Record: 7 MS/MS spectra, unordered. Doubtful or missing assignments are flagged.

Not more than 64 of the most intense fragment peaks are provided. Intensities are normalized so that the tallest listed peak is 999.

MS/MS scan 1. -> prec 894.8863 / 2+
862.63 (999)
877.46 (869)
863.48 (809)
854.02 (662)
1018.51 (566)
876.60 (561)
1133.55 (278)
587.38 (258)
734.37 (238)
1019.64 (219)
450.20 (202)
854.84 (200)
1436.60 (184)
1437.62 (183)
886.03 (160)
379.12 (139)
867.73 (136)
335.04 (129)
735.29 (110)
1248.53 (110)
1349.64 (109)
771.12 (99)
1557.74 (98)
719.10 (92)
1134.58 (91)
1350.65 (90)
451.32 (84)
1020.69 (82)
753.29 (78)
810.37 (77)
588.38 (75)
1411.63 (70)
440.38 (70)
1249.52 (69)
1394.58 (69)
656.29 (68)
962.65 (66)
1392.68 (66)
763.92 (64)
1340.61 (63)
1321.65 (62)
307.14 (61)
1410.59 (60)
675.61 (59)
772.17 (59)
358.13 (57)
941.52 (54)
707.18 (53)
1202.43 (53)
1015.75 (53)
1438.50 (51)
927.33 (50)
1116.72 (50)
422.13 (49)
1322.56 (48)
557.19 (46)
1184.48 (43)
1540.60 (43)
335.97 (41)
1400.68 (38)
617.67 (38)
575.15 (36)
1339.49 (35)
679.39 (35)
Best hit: (ac)-M(ox)YSTDDGVQFHAFGR
Est. probability: 0.75
Peak annotations: 379.12 = y3 +FGR; 450.20 = y4 +A; 587.38 = y5 +H; 734.37 = y6 +F; 862.63 = y7 +Q; 1018.51 = y9 +GV; 1133.55 = y10 +D; 1248.53 = y11 +D; 1349.64 = y12 +T; 1436.60 = y13 +S; 719.10 = y13++; 656.29 = b5; 771.12 = b6 +D; 927.33 = b8 +GV; 1202.43 = b10 +QF; 1339.49 = b11 +H; 1410.59 = b12 +A; 1557.74 = b13 +F; 335.04 = b2-H2O; 422.13 = b3-H2O; 753.29 = b6-H2O; 810.37 = b7-H2O; 1184.48 = b10-H2O; 1321.65 = b11-H2O; 1392.68 = b12-H2O; 1540.60 = b13-NH3; 886.03 = parent-H2O++; 451.32 = y4 M+1; 588.38 = y5 M+1; 735.29 = y6 M+1; 772.17 = b6 M+1; 1019.64 = y9 M+1; 1134.58 = y10 M+1; 1249.52 = y11 M+1; 1350.65 = y12 M+1; 1437.62 = y13 M+1

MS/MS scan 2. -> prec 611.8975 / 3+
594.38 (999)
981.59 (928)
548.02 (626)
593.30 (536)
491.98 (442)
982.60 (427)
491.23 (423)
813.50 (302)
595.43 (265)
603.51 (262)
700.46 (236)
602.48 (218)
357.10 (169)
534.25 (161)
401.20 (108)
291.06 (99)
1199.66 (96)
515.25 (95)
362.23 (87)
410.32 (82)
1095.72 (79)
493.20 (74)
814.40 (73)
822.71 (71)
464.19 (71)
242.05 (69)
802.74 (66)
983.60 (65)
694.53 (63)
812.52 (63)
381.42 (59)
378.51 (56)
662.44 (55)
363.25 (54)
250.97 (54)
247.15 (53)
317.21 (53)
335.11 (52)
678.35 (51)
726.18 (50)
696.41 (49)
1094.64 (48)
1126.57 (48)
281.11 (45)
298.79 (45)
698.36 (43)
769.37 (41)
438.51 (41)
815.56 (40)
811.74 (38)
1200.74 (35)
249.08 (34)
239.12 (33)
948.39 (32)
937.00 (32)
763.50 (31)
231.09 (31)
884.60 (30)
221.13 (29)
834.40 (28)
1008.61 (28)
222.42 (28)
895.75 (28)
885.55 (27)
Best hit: unidentified

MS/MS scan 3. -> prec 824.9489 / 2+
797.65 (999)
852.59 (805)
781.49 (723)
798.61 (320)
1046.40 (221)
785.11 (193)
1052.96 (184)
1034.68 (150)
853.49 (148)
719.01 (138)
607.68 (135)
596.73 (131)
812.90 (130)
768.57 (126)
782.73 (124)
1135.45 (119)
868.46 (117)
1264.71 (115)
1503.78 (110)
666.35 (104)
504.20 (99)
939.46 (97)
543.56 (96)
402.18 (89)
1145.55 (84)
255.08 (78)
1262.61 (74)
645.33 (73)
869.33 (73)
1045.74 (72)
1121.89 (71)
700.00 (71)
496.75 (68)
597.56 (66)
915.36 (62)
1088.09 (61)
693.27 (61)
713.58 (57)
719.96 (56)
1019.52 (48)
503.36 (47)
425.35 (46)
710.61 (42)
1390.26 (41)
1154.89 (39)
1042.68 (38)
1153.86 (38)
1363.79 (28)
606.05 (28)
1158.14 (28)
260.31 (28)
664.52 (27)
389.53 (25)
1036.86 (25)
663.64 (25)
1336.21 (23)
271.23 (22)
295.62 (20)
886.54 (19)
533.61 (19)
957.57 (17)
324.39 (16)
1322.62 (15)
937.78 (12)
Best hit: (+26)-LNIEVDAAPPVDLTR
Est. probability: 0.90
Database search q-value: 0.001 | From protein: Keratin, type I cuticular Ha2 (KRT32, Q14532) | Position in protein: 249-263
Peak annotations: 504.20 = y4; 797.65 = y7 +PPV; 868.46 = y8 +A; 939.46 = y9 +A; 781.49 = b7; 852.59 = b8 +A; 1046.40 = b10 +PP; 1145.55 = b11 +V; 1135.45 = y11-H2O; 1264.71 = y12-H2O; 693.27 = b6-NH3; 798.61 = y7 M+1; 853.49 = b8 M+1; 869.33 = y8 M+1

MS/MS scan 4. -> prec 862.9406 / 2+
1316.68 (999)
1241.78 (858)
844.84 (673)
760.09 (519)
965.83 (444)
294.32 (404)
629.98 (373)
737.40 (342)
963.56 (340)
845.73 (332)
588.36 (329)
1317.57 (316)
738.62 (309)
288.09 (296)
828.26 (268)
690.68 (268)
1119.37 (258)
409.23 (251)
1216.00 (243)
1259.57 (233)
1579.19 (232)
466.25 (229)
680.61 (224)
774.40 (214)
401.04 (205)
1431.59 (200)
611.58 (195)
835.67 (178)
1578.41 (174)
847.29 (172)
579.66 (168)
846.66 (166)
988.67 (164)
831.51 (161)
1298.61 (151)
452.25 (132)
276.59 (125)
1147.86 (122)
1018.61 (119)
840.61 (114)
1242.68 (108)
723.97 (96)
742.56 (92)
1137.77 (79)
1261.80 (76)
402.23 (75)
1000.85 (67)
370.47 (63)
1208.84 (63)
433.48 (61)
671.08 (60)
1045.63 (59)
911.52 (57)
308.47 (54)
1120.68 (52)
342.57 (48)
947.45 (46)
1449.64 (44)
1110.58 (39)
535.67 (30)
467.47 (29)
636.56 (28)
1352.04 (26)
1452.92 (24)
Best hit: (+26)-EGYVLTAVEGTIGDFK
Est. probability: 0.90
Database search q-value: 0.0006
Peak annotations: 294.32 = y2 +FK; 409.23 = y3 +D; 466.25 = y4 +G; 680.61 = y6 +TI; 737.40 = y7 +G; 965.83 = y9 +VE; 1137.77 = y11 +TA; 588.36 = b5; 988.67 = b9; 1045.63 = b10 +G; 1259.57 = b12 +TI; 1316.68 = b13 +G; 1431.59 = b14 +D; 947.45 = y9-H2O; 1018.61 = y10-H2O; 1120.68 = y11-NH3; 742.56 = b7-H2O; 1241.78 = b12-H2O; 1298.61 = b13-H2O; 831.51 = a8; 1242.68 = b12-H2O M+1; 1317.57 = b13 M+1

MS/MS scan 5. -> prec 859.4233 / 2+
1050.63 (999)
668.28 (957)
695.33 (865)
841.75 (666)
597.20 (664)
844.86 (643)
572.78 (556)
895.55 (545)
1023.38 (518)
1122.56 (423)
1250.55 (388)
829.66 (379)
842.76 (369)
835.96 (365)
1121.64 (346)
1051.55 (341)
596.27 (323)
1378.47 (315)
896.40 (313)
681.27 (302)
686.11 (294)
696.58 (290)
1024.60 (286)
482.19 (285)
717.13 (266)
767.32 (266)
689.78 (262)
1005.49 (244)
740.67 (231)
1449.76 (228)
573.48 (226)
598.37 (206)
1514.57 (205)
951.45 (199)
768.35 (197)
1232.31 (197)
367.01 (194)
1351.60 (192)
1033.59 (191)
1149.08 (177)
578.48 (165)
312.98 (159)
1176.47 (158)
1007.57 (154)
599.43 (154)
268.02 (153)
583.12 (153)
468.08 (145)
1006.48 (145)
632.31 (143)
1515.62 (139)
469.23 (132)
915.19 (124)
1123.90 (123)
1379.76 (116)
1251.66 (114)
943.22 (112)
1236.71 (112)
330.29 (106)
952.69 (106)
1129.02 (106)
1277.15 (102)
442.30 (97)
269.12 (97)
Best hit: (+26)-ELAQQVQQVADDYGK
Est. probability: 0.90
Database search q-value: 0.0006 | From protein: Probable ATP-dependent RNA helicase DDX17 (DDX17, Q92841) | Position in protein: 255-269
Peak annotations: 482.19 = y4; 597.20 = y5 +D; 668.28 = y6 +A; 767.32 = y7 +V; 895.55 = y8 +Q; 1023.38 = y9 +Q; 1122.56 = y10 +V; 1250.55 = y11 +Q; 1378.47 = y12 +Q; 689.78 = y12++; 1449.76 = y13 +A; 269.12 = b2 +(+26)-EL; 468.08 = b4 +AQ; 596.27 = b5 +Q; 695.33 = b6 +V; 951.45 = b8 +QQ; 1050.63 = b9 +V; 1121.64 = b10 +A; 1236.71 = b11 +D; 1351.60 = b12 +D; 1514.57 = b13 +Y; 1033.59 = b9-NH3; 598.37 = y5 M+1; 896.40 = y8 M+1; 1051.55 = b9 M+1; 1251.66 = y11 M+1; 1515.62 = b13 M+1

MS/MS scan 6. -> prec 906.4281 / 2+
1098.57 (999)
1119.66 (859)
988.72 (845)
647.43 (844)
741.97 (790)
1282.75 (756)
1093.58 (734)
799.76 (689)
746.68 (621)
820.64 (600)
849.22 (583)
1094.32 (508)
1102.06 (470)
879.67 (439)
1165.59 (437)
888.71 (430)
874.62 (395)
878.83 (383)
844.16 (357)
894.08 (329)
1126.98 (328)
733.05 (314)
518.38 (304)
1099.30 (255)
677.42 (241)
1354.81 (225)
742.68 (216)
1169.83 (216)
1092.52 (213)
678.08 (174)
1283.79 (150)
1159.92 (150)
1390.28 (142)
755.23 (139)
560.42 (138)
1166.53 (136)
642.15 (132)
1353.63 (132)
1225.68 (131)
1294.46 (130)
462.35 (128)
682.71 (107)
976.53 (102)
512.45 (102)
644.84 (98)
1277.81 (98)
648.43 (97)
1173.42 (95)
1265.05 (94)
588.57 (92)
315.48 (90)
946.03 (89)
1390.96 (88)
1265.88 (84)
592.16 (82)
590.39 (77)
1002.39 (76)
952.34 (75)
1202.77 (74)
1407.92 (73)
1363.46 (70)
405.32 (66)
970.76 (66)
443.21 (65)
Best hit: DVDEAYMNKVELE(me)SR
Est. probability: 0.85
Chemical formula: C76H122N20O29S | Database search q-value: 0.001 | From protein: Keratin, type II cytoskeletal 8 (KRT8, P05787) | Position in protein: 199-213
Peak annotations: 405.32 = y3 +E(me)SR; 518.38 = y4 +L; 647.43 = y5 +E; 746.68 = y6 +V; 874.62 = y7 +K; 988.72 = y8 +N; 1119.66 = y9 +M; 560.42 = y9++; 1282.75 = y10 +Y; 642.15 = y10++; 1353.63 = y11 +A; 677.42 = y11++; 741.97 = y12++ +E; 799.76 = y13++ +D; 849.22 = y14++ +V; 1165.59 = b10; 1407.92 = b12 +EL; 970.76 = y8-H2O; 648.43 = y5 M+1; 1166.53 = b10 M+1; 1283.79 = y10 M+1

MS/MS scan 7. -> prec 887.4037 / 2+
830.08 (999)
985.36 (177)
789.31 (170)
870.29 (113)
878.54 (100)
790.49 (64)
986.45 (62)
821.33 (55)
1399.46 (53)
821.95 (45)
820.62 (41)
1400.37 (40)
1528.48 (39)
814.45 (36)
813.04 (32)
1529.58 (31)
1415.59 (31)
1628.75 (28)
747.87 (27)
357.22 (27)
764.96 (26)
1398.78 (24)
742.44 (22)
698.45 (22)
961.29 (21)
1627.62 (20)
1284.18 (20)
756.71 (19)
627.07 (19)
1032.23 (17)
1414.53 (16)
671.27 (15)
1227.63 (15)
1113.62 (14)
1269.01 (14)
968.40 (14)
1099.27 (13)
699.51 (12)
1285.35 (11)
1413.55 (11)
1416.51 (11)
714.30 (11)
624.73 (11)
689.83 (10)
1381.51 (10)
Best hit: no reliable match

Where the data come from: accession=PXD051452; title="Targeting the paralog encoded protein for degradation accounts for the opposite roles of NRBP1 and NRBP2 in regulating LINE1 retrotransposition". The biological material was derived from Homo sapiens. Proteins were cut into peptides with trypsin. Fragment m/z values are accurate only to about 0.5.